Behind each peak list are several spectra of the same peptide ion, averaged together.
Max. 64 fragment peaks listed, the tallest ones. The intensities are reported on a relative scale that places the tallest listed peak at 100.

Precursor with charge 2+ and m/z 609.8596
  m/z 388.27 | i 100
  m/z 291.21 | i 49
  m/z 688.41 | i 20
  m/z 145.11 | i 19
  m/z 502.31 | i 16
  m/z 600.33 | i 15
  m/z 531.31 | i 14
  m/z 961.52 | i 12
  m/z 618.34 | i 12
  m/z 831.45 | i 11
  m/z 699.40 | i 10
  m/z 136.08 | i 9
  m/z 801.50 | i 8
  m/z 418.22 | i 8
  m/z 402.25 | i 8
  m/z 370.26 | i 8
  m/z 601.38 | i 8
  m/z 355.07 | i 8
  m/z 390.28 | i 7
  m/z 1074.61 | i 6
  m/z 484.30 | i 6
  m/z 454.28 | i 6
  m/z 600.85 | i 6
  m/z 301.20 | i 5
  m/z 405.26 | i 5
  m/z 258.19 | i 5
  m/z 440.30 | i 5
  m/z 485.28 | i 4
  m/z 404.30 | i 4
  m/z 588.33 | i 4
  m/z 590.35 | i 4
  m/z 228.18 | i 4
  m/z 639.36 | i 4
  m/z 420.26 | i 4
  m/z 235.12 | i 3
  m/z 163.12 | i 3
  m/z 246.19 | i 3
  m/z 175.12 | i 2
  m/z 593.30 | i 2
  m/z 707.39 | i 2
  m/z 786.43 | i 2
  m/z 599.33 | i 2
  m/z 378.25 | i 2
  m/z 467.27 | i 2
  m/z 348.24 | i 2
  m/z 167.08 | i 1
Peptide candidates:
1. (itraq4)-IC(cam)LSVNPK(itraq4) - 99%
Formula: C48[13C]6H95N13[15N]2O14S
Calculated mass: 1217.7046 Da
Share of listed intensity explained: 76%
Peak identities:
  m/z 388.27 | i 100 | ann y2
  m/z 291.21 | i 49 | ann y1
  m/z 688.41 | i 20 | ann y5
  m/z 145.11 | i 19 | ann intact tag
  m/z 502.31 | i 16 | ann y3
  m/z 600.33 | i 15 | ann b4-H2O
  m/z 531.31 | i 14 | ann b3
  m/z 961.52 | i 12 | ann y7
  m/z 618.34 | i 12 | ann b4
  m/z 831.45 | i 11 | ann b6
  m/z 699.40 | i 10 | ann b5-H2O
  m/z 136.08 | i 9 | ann n/a
  m/z 801.50 | i 8 | ann y6
  m/z 418.22 | i 8 | ann b2
  m/z 402.25 | i 8 | ann n/a
  m/z 370.26 | i 8 | ann y2-H2O
  m/z 601.38 | i 8 | ann y4
  m/z 355.07 | i 8 | ann n/a
  m/z 390.28 | i 7 | ann n/a
  m/z 1074.61 | i 6 | ann n/a
  m/z 484.30 | i 6 | ann y3-H2O
  m/z 454.28 | i 6 | ann n/a
  m/z 600.85 | i 6 | ann prec-H2O²⁺
  m/z 301.20 | i 5 | ann n/a
  m/z 405.26 | i 5 | ann n/a
  m/z 258.19 | i 5 | ann b1
  m/z 440.30 | i 5 | ann n/a
  m/z 485.28 | i 4 | ann y3-NH3
  m/z 404.30 | i 4 | ann n/a
  m/z 588.33 | i 4 | ann n/a
  m/z 590.35 | i 4 | ann a4
  m/z 228.18 | i 4 | ann n/a
  m/z 639.36 | i 4 | ann n/a
  m/z 420.26 | i 4 | ann n/a
  m/z 235.12 | i 3 | ann n/a
  m/z 163.12 | i 3 | ann n/a
  m/z 246.19 | i 3 | ann n/a
  m/z 175.12 | i 2 | ann n/a
  m/z 593.30 | i 2 | ann n/a
  m/z 707.39 | i 2 | ann n/a
  m/z 786.43 | i 2 | ann n/a
  m/z 599.33 | i 2 | ann n/a
  m/z 378.25 | i 2 | ann n/a
  m/z 467.27 | i 2 | ann n/a
  m/z 348.24 | i 2 | ann n/a
  m/z 167.08 | i 1 | ann n/a

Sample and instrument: The sample comes from Plasmodium falciparum. Peptide fragmentation: HCD.